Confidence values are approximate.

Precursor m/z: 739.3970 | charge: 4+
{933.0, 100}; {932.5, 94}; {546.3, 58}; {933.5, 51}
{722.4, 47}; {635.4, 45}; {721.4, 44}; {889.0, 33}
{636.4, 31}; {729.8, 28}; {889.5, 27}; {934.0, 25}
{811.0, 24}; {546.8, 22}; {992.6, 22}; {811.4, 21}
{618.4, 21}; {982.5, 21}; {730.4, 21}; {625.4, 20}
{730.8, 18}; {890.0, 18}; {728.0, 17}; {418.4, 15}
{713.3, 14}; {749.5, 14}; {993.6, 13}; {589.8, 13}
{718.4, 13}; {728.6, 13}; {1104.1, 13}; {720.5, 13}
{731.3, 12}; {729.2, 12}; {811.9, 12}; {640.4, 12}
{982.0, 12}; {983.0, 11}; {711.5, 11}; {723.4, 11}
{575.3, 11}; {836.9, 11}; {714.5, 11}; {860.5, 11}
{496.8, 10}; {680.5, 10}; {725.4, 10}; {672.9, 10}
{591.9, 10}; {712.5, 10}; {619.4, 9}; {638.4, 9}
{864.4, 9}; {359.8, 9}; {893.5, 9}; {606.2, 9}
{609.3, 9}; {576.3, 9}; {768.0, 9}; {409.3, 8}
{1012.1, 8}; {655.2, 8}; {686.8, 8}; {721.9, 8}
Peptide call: [iTRAQ8plex]-LSLMDQVSGVEAFLQVSQPPDPHR (prob. 0.90)
Modifications: an iTRAQ 8-plex tag on the N-terminus
Elemental formula: C123[13C]7H208N35[15N]O40S
Monoisotopic mass: 2953.5274 Da
Precursor mass error: +10.6 ppm
Backbone bonds with an ion: 12 of 23
From protein: Insulin receptor substrate 2 (Irs2, P81122)
Protein's organism: Mus musculus
Peak assignments: 409.3 [y3], 418.4 [b1], 546.3 [b7^2], 618.4 [b3], 619.4 [b3 iso1], 718.4 [y6], 749.5 [b4], 768.0 [b12^2], 811.0 [y14^2], 860.5 [y15^2], 889.0 [y16^2], 932.5 [y17^2], 933.5 [y8], 982.0 [y18^2], 992.6 [b6], 993.6 [b6 iso1]

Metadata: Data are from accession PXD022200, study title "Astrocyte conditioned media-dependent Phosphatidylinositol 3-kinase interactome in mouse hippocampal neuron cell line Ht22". Sample organism: Mus musculus. Sample conditions: strain: Ht22; material: cells; extract: PI3K p85 immunoprecipitate; mixed channels: astrocyte conditioned media x3, cell-free media x3, blocking-peptide negative control. Enzymatic digestion was performed using trypsin. Peptides were fragmented with CID and the spectra were recorded on Orbitrap Fusion. Fragment tolerance: 0.5 m/z.